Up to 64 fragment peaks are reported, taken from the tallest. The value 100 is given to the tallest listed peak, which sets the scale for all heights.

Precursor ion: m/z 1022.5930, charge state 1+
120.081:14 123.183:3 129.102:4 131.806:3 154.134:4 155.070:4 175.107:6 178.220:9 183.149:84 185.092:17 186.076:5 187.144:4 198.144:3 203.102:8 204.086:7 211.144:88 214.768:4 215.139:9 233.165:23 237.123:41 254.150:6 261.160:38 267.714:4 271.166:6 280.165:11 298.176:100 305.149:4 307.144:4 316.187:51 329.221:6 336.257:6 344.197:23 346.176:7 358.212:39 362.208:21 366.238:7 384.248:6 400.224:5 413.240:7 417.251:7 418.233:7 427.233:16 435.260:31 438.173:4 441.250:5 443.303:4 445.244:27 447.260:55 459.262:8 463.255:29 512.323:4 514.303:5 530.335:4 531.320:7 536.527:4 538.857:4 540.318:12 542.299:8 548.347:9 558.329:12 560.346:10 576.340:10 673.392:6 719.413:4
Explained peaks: y2 +FA (237.12); y4 +PI (447.26); y5 +L (560.35); b2 +TT (203.10); b3 +L (316.19); b4 +F (463.26); b5 +L (576.34); b6 +P (673.39); b4-H2O (445.24); b5-H2O (558.33); a2 (175.11); a4 (435.26); a5 (548.35); internal-TLF-H2O (344.20); internal-FLP (358.21); internal-TLF (362.21); imm F (120.08)
Matches: {"TTLFLPIFA": 0.99}
Molecular formula: C52H79N9O12; Calculated mass: 1021.5848 Da; Share of listed intensity explained: 40%; Protein match: Na(+)/citrate cotransporter (SLC13A5, Q86YT5); Species: Homo sapiens; Measured neutral mass: 1021.586 Da

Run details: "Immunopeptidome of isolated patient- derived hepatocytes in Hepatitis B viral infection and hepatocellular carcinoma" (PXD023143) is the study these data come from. Origin (species): Homo sapiens. Conditions of this sample: extract: HLA-I bound peptides (immunoprecipitation). The spectra come from peptides that were not subjected to protease digestion. Precursors were fragmented using HCD; instrument: Orbitrap Fusion Lumos.